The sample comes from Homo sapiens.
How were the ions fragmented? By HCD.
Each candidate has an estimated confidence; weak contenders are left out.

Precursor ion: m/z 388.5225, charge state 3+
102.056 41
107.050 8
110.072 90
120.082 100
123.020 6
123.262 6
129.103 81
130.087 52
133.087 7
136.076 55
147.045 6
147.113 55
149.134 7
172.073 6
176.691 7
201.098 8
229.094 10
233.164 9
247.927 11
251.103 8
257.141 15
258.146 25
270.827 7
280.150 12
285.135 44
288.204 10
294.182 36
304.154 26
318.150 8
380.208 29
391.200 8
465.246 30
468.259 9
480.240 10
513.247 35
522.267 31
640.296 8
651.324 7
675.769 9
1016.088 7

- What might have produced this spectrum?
  HFLDEGGNFK
How sure: high, 99%
Other candidates: none found

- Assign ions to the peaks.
    147.113 y1
  294.182 y2
  465.246 y4
  522.267 y5
  285.135 b2
  513.247 b4
  129.103 y1-18
  130.087 y1-17
  391.200 y3-17
  380.208 b3-18
  257.141 a2
  172.073 int(GN)
  229.094 int(GGN)
  102.056 immonium E
  110.072 immonium H
  120.082 immonium F

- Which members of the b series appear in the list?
  b2 and b4.

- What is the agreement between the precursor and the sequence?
  Compared with the calculated m/z (388.5209), the error amounts to +4.2 ppm.

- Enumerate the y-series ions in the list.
  y1, y2, y4 and y5.